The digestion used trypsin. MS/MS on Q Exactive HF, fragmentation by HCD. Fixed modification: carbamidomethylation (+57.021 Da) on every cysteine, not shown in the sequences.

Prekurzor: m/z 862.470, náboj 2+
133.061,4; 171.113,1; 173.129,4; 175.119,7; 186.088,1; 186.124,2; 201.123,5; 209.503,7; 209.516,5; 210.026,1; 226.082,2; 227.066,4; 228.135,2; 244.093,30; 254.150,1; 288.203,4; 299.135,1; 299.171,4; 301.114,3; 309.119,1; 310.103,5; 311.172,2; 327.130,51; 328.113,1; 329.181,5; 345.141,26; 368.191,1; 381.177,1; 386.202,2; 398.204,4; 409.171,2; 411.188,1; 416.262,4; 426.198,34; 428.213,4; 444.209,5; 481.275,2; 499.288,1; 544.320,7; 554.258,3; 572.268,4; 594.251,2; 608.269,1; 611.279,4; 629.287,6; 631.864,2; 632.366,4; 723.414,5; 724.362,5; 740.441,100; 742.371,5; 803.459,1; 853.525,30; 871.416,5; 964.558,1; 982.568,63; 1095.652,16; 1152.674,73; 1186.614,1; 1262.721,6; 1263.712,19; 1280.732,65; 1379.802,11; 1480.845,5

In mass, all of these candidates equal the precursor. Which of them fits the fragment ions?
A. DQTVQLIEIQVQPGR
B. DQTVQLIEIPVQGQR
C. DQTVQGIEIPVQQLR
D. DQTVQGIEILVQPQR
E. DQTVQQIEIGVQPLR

DQTVQGIEIPVQQLR, choice C.

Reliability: firm
Annotated peaks: 175.119 is y1+, 288.203 is y2+, 416.262 is y3+, 544.320 is y4+, 740.441 is y6+, 853.525 is y7+, 982.568 is y8+, 1095.652 is y9+, 1152.674 is y10+, 1280.732 is y11+, 1379.802 is y12+, 1480.845 is y13+, 244.093 is b2+, 345.141 is b3+, 444.209 is b4+, 572.268 is b5+, 629.287 is b6+, 742.371 is b7+, 871.416 is b8+, 723.414 is y6-NH3+, 964.558 is y8-H2O+, 1262.721 is y11-H2O+, 1263.712 is y11-NH3+, 631.864 is y11-H2O++, 226.082 is b2-H2O+, 227.066 is b2-NH3+, 327.130 is b3-H2O+, 328.113 is b3-NH3+, 426.198 is b4-H2O+, 554.258 is b5-H2O+, 611.279 is b6-H2O+, 724.362 is b7-H2O+, 171.113 is int. GI, 173.129 is int. TV-CO, 186.088 is int. QG, 201.123 is int. TV, 228.135 is int. VQ, 299.171 is int. QGI, 311.172 is int. QTV-H2O, 329.181 is int. QTV, 386.202 is int. TVQG, 428.213 is int. QGIE